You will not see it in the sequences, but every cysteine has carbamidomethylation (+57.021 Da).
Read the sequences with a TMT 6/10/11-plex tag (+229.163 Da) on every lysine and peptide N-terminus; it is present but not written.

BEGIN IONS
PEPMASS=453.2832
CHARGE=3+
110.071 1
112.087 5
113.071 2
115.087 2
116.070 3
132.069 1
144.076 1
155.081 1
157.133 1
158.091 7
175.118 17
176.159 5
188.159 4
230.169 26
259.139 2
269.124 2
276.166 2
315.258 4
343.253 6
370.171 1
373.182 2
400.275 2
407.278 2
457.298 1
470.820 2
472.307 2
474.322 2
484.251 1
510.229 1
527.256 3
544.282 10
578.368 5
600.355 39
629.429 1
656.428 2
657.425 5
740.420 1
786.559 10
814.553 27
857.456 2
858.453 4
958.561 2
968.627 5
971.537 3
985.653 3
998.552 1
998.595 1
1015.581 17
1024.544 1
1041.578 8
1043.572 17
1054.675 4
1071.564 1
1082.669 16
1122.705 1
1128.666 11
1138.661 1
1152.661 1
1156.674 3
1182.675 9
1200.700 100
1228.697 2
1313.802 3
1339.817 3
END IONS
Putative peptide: LGGKPGNTR
Match probability: 99%
Other contenders: none
Mods: only the fixed ones
Molecular formula: C53[13C]8H106N16[15N]2O16
Share of listed intensity explained: 40%
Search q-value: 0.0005
Species: Nematostella vectensis
Precursor neutral mass: 1356.828 Da
Explained peaks: 175.118 is y1 +R | 276.166 is y2 +T | 544.282 is y5 +PGN | 958.561 is y7 +GK | 1015.581 is y8 +G | 343.253 is b1 +L | 400.275 is b2 +G | 457.298 is b3 +G | 814.553 is b4 +K | 968.627 is b6 +PG | 1082.669 is b7 +N | 158.091 is y1-NH3 | 259.139 is y2-NH3 | 373.182 is y3-NH3 | 527.256 is y5-NH3 | 998.552 is y8-NH3 | 315.258 is a1 | 786.559 is a4 | 1054.675 is a7 | 269.124 is int. PGN | 370.171 is int. PGNT | 472.307 is int. GGK | 112.087 is Imm-R-NH3 | 230.169 is tag ion

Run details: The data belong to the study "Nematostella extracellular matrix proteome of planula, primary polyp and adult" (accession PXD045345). Derived from Nematostella vectensis. Sample details: material: decellularized mesoglea (extracellular matrix). The digesting enzyme was trypsin. MS/MS acquired on Q Exactive.